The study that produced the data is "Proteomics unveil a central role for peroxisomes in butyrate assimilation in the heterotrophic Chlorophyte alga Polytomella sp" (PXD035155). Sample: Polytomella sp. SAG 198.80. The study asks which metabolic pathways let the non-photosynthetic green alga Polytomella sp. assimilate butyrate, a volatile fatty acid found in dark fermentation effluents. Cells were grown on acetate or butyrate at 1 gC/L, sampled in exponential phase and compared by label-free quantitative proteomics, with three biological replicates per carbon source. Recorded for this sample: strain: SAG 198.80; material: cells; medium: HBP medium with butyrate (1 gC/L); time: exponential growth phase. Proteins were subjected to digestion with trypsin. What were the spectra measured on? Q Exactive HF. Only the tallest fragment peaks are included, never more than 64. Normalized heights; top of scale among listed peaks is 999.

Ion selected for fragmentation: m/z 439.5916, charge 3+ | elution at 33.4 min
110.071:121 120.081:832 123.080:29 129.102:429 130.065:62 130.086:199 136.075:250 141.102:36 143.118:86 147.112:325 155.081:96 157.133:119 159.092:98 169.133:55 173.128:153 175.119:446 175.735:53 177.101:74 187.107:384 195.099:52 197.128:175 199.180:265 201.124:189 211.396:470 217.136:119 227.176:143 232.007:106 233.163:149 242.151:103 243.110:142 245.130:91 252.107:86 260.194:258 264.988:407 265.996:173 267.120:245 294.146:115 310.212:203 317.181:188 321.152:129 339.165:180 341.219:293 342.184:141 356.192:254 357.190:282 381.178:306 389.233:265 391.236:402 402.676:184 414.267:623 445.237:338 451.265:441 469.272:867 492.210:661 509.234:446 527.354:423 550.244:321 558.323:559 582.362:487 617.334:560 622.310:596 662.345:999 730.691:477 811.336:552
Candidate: LLQNLLIQSM[Oxidation]K (0.99)
Molecular formula: C58H105N15O17S
Monoisotopic mass: 1315.7534 Da
Mass error: -0.3 ppm
Intensity explained: 34%
Bonds covered: 7 of 10
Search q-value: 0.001
Order not shown by the fragments: Q3-N4
Fragment matches: 129.102 y1-H2O+; 130.086 y1-NH3+; 147.112 y1+; 199.180 a2+; 227.176 b2+; 294.146 y2+; 317.181 y3-CH4SO+; 341.219 int NLL; 356.192 int LQN; 381.178 y3+; 445.237 y4-CH4SO+; 451.265 b4-H2O+; 469.272 b4+; 492.210 y4-NH3+; 509.234 y4+; 558.323 y5-CH4SO+; 582.362 b5+